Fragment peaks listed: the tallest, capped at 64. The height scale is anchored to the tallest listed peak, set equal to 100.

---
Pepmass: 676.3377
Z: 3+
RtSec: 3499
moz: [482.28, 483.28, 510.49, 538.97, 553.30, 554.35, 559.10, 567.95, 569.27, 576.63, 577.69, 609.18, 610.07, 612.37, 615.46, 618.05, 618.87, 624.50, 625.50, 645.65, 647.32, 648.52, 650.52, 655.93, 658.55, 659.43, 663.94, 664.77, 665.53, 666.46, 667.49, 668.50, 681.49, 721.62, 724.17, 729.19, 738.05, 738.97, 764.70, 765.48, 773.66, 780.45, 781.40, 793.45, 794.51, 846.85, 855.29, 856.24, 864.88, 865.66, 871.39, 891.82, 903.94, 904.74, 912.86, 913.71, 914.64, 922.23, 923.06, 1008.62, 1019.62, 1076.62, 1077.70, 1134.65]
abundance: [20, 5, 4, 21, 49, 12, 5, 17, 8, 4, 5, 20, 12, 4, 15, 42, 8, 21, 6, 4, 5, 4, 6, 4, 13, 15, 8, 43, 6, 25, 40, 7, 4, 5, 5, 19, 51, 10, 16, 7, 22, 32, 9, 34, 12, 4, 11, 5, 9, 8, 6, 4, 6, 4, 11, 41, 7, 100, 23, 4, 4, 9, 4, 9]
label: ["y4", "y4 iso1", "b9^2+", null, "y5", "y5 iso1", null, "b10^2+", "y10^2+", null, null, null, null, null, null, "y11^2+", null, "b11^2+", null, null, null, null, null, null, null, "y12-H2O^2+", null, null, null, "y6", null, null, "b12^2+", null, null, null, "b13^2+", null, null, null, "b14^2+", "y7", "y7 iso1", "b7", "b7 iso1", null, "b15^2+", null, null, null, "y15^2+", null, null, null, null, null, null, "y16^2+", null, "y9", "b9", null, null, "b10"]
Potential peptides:
  AITDKYTPEDLNLAYDGK (near certain, 99%)
Modifications: none | Calculated mass: 2025.9895 Da | Share of listed intensity explained: 54% | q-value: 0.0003 | Neutral mass: 2025.991 Da | Residues the ladder does not order: A1-I2, D4-T7, D16-K18

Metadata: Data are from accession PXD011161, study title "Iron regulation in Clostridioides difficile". Species: Clostridioides difficile 050-P50-2011. Peptides were produced with trypsin as the protease. Spectra were recorded on LTQ Orbitrap Elite using CID fragmentation. Fragment masses are of low resolution, good to about 0.5 m/z.